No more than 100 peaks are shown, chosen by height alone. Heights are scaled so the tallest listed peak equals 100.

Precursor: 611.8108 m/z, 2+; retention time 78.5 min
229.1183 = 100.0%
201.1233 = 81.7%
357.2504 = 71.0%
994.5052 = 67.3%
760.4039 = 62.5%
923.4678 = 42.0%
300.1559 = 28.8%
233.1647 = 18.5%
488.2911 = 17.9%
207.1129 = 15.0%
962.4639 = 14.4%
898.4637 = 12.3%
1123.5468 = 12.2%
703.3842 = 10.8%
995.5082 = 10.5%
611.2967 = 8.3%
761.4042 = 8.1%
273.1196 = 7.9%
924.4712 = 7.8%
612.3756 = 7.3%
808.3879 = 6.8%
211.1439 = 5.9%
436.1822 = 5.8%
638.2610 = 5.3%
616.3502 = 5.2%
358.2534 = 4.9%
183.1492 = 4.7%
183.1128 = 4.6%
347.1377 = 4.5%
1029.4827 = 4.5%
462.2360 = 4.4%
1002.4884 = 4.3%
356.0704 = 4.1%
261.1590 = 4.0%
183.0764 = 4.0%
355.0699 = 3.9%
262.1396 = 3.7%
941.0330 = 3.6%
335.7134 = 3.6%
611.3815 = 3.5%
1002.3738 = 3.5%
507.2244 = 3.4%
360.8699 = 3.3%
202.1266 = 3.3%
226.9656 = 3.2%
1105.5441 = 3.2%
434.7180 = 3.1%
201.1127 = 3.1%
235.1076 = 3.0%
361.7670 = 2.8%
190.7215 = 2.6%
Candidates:
1. VEAYGSQMPLK [99%]
PTMs: none | Elemental formula: C54H87N13O17S | Intensity explained: 81% | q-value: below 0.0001 | Source protein: Ribosome-recycling factor (frr, Q8KC49) | Protein positions: 43-53 | Organism: Chlorobaculum tepidum | Stretches of unproven order: P9-K11
Peaks accounted for: 357.2504 y3 +PLK | 488.2911 y4 +M | 616.3502 y5 +Q | 703.3842 y6 +S | 760.4039 y7 +G | 923.4678 y8 +Y | 462.2360 y8++ | 994.5052 y9 +A | 1123.5468 y10 +E | 229.1183 b2 +VE | 300.1559 b3 +A | 1105.5441 y10-H2O | 201.1233 a2 | 183.1492 int PL-CO | 207.1129 int AY-CO | 211.1439 int PL | 235.1076 int AY | 273.1196 int GSQ | 347.1377 int SQM | 436.1822 int YGSQ | 202.1266 a2 M+1 | 358.2534 y3 M+1 | 761.4042 y7 M+1 | 924.4712 y8 M+1 | 995.5082 y9 M+1

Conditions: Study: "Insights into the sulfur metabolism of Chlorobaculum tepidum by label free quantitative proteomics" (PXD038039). This sample is of Chlorobaculum tepidum TLS origin. Recorded for this sample: material: whole cell lysate; time: 40 hours post incubation. Digestion protease: trypsin. Fragmentation = HCD.